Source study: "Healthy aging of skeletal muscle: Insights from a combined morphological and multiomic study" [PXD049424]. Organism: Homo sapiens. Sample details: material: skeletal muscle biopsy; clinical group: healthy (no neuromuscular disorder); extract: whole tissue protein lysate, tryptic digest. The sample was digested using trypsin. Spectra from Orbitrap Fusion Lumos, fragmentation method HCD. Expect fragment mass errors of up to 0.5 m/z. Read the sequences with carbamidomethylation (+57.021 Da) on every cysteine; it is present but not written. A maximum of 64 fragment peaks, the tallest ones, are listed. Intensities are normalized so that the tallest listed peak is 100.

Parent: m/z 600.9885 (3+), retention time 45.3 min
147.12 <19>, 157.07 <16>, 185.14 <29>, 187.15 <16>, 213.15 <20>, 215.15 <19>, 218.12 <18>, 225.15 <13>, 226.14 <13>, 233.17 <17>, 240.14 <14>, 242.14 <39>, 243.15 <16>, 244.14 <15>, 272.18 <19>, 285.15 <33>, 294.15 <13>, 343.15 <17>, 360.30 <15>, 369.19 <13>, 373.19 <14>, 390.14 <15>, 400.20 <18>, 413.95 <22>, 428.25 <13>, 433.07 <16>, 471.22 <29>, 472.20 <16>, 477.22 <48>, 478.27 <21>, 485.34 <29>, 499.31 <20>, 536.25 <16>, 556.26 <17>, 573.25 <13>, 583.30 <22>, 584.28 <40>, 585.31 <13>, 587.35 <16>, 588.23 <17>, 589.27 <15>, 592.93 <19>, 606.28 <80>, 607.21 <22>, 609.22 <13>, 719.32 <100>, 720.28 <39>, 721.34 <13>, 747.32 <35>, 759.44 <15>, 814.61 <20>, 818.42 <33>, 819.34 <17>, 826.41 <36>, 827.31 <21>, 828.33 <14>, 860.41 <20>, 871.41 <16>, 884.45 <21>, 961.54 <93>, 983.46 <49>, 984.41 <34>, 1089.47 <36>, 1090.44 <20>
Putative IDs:
- GVQWIKN(+0.98)GVVLESNEK (95%)
Modifications: deamidation on N7 | Monoisotopic mass: 1799.9418 Da | Backbone bonds with an ion: 12 of 15 | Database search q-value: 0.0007 | Protein match: Titin (TTN, Q8WZ42) | Species: Homo sapiens | Measured neutral mass: 1799.944 Da | Stretches of unproven order: G1-V2, N7-G8, N14-E15
Fragment assignments: 147.12: y1, 157.07: b2, 285.15: b3, 360.30: y6(2+), 373.19: y3-17, 390.14: y3, 471.22: b4, 477.22: y4, 584.28: b5, 585.31: b5 isotope, 588.23: y5-18, 606.28: y5, 607.21: y5 isotope, 609.22: y11(2+), 719.32: y6, 720.28: y6 isotope, 818.42: y7, 819.34: y7 isotope, 884.45: b8, 983.46: b9, 984.41: b9 isotope, 1089.47: y10, 1090.44: y10 isotope